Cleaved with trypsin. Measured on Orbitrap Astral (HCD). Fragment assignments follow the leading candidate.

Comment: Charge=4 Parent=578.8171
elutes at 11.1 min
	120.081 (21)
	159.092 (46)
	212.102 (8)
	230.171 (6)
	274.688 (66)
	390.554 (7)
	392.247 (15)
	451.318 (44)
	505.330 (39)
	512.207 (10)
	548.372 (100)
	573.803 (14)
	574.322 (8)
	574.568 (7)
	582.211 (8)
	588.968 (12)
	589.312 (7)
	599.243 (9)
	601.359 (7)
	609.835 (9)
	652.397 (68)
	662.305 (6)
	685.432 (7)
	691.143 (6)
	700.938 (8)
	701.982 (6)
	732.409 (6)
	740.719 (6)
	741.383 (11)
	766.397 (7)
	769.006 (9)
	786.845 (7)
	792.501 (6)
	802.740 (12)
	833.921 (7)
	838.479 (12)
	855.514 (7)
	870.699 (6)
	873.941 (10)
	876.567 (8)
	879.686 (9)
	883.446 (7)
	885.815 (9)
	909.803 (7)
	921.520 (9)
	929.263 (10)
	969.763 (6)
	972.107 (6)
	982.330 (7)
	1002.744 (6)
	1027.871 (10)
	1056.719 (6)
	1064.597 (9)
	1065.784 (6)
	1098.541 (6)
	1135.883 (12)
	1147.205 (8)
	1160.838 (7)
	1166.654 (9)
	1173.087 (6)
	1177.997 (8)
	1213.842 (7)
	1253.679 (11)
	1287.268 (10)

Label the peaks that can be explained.
548.372 y2 | 652.397 b3 | 274.688 y2++ | 159.092 immonium W | 451.318 y1 | 505.330 b2 | 120.081 immonium F | 392.247 b1 | 573.803 y9++ | 838.479 b4 | 1253.679 b8 | 512.207 PNGGGE internal | 921.520 b5-H2O | 1166.654 b7 | 212.102 PN internal | 574.322 p-H2O++++ | 574.568 p-NH3++++

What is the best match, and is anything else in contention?
(tmtpro)-SIFWTNLSPNGGGEPK(tmtpro)
Match probability: 99%
Other candidates: none in contention

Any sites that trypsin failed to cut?
Missed cleavages: none.

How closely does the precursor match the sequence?
The theoretical m/z is 578.8187, which gives an error of -2.8 ppm.